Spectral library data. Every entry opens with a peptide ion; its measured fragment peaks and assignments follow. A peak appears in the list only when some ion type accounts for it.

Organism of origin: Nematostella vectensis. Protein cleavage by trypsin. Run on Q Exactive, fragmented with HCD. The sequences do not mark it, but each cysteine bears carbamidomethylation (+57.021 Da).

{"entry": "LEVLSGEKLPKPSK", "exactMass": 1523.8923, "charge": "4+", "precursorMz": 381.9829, "peak_list": [[129.1028, 999, "y1-H2O"], [130.0868, 141, "y1-NH3"], [147.1132, 189, "y1"], [166.1030, 61, "y3^2+"], [215.1397, 549, "a2"], [234.1458, 138, "y2"], [240.1355, 102, "internal LSG-H2O"], [243.1346, 358, "b2"], [258.1454, 53, "internal LSG"], [313.1881, 100, "y3-H2O"], [331.1985, 536, "y3"], [342.2054, 61, "b3"], [402.1967, 64, "internal SGEK"], [428.2531, 83, "internal GEKL"], [492.3007, 126, "y9^2+"], [526.8110, 102, "y10-H2O^2+"], [535.8159, 540, "y10^2+"], [556.3475, 334, "y5"], [583.3549, 56, "y11-H2O^2+"], [592.3583, 239, "y11^2+"], [669.4329, 132, "y6"], [797.5302, 55, "y7"]]}
Estimated confidence: confident

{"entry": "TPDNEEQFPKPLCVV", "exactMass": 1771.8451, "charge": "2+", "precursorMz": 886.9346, "peak_list": [[171.1137, 289, "a2"], [199.1084, 215, "b2"], [314.1354, 173, "b3"], [327.1308, 179, "internal PDN"], [371.1758, 319, "internal PLC"], [377.1868, 216, "y3"], [428.1777, 171, "b4"], [456.1734, 180, "internal PDNE"], [470.2438, 352, "internal PLCV"], [557.2187, 290, "b5"], [585.2164, 132, "internal PDNEE"], [587.3223, 604, "y5"], [596.3238, 219, "internal PKPLC"], [686.2664, 229, "b6"], [695.3923, 338, "internal PKPLCV"], [715.4174, 144, "y6"], [812.4722, 999, "y7"], [814.3291, 176, "b7"], [877.9283, 146, "prec-H2O^2+"], [943.3832, 245, "b8-H2O"], [944.3701, 165, "b8-NH3"], [959.5464, 373, "y8"], [961.3870, 348, "b8"], [1070.5785, 182, "y9-NH3"], [1087.5944, 161, "y9"], [1216.6464, 220, "y10"]]}
Estimated confidence: confident

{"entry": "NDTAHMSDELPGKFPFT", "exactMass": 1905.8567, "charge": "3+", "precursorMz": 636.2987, "peak_list": [[230.0780, 175, "b2"], [249.1239, 156, "y2-H2O"], [283.1784, 250, "internal PGK"], [346.1777, 95, "y3-H2O"], [364.1881, 287, "y3"], [397.2175, 856, "y7^2+"], [430.2471, 818, "internal PGKF"], [511.2530, 166, "y4"], [539.2231, 195, "b5"], [670.2616, 158, "b6"], [674.3686, 160, "internal PGKFPF"], [696.3738, 119, "y6"], [793.4274, 817, "y7"], [872.3175, 187, "b8"], [973.3708, 133, "a9"], [1001.3654, 999, "b9"], [1114.4495, 203, "b10"]]}
Estimated confidence: confident

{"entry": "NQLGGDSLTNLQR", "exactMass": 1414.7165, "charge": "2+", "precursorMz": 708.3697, "peak_list": [[101.0717, 83, "Imm-Q"], [115.0507, 85, "internal GG"], [175.1194, 144, "y1"], [215.1150, 42, "a2"], [225.1000, 40, "b2-H2O"], [226.0828, 428, "b2-NH3"], [228.1340, 99, "internal NL"], [243.1096, 914, "b2"], [303.1781, 76, "y2"], [339.1669, 91, "b3-NH3"], [356.1943, 279, "b3"], [416.2635, 34, "y3"], [530.3045, 109, "y4"], [631.3541, 145, "y5"], [831.4742, 239, "y7"], [946.4908, 112, "y8"], [1003.5225, 210, "y9"], [1043.5168, 38, "y10-NH3"], [1060.5406, 999, "y10"], [1173.6245, 654, "y11"]]}
Estimated confidence: confident